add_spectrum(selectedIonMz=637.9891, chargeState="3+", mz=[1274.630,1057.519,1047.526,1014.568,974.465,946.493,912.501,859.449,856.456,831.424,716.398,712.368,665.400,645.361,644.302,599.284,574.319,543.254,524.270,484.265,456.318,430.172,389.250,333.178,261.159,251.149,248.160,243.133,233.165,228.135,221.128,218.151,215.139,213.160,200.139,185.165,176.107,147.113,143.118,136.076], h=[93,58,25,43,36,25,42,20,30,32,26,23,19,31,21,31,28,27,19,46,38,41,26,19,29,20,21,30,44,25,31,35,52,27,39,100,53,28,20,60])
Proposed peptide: IEGVDNTDAANFYLGK[+57.0215]K
Probability: 40%
Competing matches: n/a
Observed mass: 1910.945 Da
Assigned peaks: 136.076 imm(Y) | 147.113 y1 | 215.139 a2 | 243.133 b2 | 389.250 y3 | 665.400 y5

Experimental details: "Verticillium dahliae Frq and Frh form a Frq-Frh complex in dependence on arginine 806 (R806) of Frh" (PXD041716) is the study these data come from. Sample organism: Verticillium dahliae JR2. Sample conditions: strain: JR2; material: mycelium; medium: simulated xylem medium; time: 2 days; extract: GFP pull-down eluate. The digest was prepared with trypsin. Measurements were performed with Q Exactive HF as the instrument. These are deconvoluted peaks, so an ion of higher charge, the precursor included, can appear at its 1+ m/z.